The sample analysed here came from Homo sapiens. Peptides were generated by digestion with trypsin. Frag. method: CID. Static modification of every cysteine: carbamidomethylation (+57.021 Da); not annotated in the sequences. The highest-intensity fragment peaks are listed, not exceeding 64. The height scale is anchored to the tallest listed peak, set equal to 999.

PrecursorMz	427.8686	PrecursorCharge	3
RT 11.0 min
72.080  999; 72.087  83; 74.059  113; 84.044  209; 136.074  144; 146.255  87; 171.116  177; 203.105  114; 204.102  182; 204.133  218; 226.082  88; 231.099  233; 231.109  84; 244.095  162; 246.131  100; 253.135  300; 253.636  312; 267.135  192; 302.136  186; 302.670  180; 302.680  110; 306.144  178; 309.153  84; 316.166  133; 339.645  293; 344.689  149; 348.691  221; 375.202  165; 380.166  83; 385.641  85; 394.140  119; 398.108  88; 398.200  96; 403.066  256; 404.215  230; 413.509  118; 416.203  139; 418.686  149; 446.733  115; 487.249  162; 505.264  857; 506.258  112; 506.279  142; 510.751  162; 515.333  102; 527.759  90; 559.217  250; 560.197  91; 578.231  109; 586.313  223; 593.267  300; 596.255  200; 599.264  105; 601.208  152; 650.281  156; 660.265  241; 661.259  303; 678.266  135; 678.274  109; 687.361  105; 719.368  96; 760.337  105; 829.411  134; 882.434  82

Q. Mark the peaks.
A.
74.059 → y1(2+)
204.133 → y2
404.215 → y4
505.264 → y5
253.135 → y5(2+)
302.670 → y6(2+)
244.095 → b2
678.274 → b6
487.249 → y5-H2O
586.313 → y6-H2O
687.361 → y7-H2O
446.733 → y9-NH3(2+)
510.751 → y10-H2O(2+)
226.082 → b2-H2O
559.217 → b5-H2O
560.197 → b5-NH3
660.265 → b6-H2O
650.281 → a6
302.136 → internal-TAE
306.144 → internal-GFT
72.080 → V immonium
84.044 → E-H2O immonium

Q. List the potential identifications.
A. ENEGFTVTAEGK
P(correct): 0.95
Other contenders: n/a

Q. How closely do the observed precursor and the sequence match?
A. The calculated m/z is 427.8701, so the error is -3.5 ppm.

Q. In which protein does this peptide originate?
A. Complement C3 (C3, P01024), residues 1326 to 1337.

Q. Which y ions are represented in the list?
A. y1, y2, y4, y5 and y6.

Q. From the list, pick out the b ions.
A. b2 and b6.